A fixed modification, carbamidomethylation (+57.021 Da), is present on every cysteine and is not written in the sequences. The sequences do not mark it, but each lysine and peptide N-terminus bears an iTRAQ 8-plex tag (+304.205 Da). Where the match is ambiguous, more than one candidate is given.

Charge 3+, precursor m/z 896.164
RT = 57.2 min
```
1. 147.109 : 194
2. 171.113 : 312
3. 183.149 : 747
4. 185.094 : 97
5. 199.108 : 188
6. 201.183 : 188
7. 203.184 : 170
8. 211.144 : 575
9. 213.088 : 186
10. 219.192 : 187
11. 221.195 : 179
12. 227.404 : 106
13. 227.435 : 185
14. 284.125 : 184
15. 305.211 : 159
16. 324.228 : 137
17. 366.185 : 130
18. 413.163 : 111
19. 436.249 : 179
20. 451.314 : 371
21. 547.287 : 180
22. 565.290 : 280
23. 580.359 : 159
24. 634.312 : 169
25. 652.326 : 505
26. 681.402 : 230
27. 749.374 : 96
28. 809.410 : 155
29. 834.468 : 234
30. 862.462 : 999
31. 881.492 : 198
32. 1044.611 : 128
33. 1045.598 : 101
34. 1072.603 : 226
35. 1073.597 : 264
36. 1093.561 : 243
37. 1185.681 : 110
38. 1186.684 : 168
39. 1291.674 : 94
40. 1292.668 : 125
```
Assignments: 171.11 = internal PT-CO | 183.15 = internal PI-CO | 199.11 = internal PT | 211.14 = internal PI | 213.09 = internal PD | 284.13 = internal PDA | 305.21 = whole tag | 324.23 = internal IPI | 413.16 = internal PDAE | 436.25 = b1 | 451.31 = y1 | 547.29 = y7++ | 565.29 = b2 | 580.36 = y2 | 634.31 = b3-H2O | 652.33 = b3 | 681.40 = y3 | 749.37 = b4 | 834.47 = a5 | 862.46 = b5 | 881.49 = y5 | 1072.60 = b7 | 1073.60 = b7 M+1 | 1093.56 = y7 | 1185.68 = b8 | 1291.67 = y9 | 1292.67 = y9 M+1
Candidate: MESPIPILPLPTPDAETEK, high, 99%
Formula: C107[13C]14H200N26[15N]2O37S
Monoisotopic mass: 2685.4760 Da
Share of listed intensity explained: 79%
Backbone bonds with an ion: 13 of 18
Protein: Septin 5 (SEPTIN5, A0A452DK21)
Residues: 327-345
Neutral mass: 2685.470 Da
Residues whose order the peaks leave open: P6-I7, P9-L10, P11-T12, P13-D14, A15-E16

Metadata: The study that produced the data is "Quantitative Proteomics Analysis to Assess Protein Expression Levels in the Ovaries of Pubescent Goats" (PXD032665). Sampled organism(s): Capra hircus. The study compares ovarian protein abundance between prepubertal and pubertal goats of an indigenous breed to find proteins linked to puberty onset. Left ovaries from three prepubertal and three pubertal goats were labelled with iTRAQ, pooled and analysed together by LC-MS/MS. Experimental condition: strain: Anhui white goat; material: ovary; itraq mix: prepubertal and pubertal ovaries. Digestion protease: trypsin. Instrument of acquisition: Q Exactive HF.